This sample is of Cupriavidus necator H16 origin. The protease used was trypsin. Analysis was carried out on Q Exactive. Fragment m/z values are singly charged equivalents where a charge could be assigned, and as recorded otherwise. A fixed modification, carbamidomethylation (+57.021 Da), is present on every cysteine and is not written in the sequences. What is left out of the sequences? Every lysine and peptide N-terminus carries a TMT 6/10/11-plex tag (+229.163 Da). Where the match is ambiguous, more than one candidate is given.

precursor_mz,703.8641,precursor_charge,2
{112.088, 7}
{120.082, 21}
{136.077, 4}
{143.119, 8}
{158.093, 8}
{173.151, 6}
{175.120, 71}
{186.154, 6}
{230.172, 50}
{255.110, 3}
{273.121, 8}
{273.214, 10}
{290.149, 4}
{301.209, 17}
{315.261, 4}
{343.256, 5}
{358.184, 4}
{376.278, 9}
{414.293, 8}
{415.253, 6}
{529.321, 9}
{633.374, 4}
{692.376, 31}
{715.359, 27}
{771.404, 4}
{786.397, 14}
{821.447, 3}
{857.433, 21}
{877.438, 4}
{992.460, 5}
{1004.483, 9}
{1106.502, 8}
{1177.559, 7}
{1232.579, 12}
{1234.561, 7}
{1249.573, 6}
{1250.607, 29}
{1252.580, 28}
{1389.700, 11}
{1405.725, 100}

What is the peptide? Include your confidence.
ANGQDAAFIDR (confidence 0.99)

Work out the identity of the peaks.
R-17 immonium: 112.088
F immonium: 120.082
y1-17: 158.093
y1: 175.120
tag ion: 230.172
y2-17: 273.121
a1: 273.214
y2: 290.149
b1: 301.209
b2: 415.253
y6: 692.376
b5: 715.359
b6: 786.397
b7: 857.433